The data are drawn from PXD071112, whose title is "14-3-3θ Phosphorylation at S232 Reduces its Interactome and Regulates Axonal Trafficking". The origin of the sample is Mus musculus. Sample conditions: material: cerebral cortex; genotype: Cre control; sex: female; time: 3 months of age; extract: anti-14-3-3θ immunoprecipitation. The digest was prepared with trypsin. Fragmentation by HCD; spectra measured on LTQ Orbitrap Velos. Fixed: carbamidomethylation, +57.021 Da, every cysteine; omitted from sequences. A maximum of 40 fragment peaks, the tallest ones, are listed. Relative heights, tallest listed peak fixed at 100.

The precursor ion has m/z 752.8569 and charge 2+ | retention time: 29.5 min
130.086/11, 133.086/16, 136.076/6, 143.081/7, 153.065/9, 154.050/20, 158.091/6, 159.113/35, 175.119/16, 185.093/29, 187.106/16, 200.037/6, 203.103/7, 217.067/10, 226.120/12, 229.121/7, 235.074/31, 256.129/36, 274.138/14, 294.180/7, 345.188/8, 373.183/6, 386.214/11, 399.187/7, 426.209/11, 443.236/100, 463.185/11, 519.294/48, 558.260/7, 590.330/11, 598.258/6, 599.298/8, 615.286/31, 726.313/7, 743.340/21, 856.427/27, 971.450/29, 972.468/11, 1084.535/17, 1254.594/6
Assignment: SVSM[+15.9949]LDLQGDGPGGR (almost certain, 99%)
Formula: C60H101N19O24S; Cleavages seen: 11 of 14; Source protein: Ras/Rap GTPase-activating protein SynGAP (Syngap1, F6SEU4); Species: Mus musculus; Measured neutral mass: 1503.699 Da; Order not fixed by the main ion series: S1-V2, P12-G14
Marked peaks: 443.24 -> y5; 256.13 -> b3-H2O; 159.11 -> a2; 235.07 -> SM[+15.9949] internal; 615.29 -> y7; 971.45 -> y10; 856.43 -> y9; 743.34 -> y8; 1084.54 -> y11; 187.11 -> b2; 175.12 -> y1; 274.14 -> b3; 426.21 -> y5-NH3; 463.19 -> SM[+15.9949]LD internal; 386.21 -> y4; 558.26 -> y6; 726.31 -> y8-NH3; 158.09 -> y1-NH3; 598.26 -> y7-NH3